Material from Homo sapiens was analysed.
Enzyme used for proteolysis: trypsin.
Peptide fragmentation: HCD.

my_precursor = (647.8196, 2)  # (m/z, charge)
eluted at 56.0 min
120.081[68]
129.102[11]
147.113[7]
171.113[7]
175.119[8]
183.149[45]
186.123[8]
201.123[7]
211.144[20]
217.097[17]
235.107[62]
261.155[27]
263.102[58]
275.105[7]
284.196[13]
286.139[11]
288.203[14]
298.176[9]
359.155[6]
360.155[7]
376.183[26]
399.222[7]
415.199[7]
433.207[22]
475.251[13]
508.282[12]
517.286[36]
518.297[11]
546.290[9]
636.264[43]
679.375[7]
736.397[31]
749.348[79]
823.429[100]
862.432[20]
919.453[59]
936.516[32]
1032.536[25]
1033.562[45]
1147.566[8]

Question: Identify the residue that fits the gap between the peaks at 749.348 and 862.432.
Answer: The gap is 113.084, which matches leucine or isoleucine (L/I), residue mass 113.084.

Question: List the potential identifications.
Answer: FDLGIIC(+57.02)VDN(+0.98)K, 99%

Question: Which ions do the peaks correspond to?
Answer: 147.113 is y1, 636.264 is y5, 749.348 is y6, 862.432 is y7, 919.453 is y8, 1032.536 is y9, 1147.566 is y10, 263.102 is b2, 376.183 is b3, 433.207 is b4, 546.290 is b5, 129.102 is y1-H2O, 359.155 is y3-H2O, 415.199 is b4-H2O, 235.107 is a2, 518.297 is a5, 171.113 is LG internal, 284.196 is LGI internal, 286.139 is DLG internal, 399.222 is DLGI internal, 120.081 is immonium F

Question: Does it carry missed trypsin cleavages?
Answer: None were missed.

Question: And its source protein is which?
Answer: Endoribonuclease YbeY (YBEY, P58557), residues 35 to 45.

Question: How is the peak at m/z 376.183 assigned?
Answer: The peak at m/z 376.183 is b3: the first 3 residues (FDL), charge 1+.

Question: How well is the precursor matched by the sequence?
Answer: The calculated m/z equals 647.8210; accordingly, the error equals -2.2 ppm.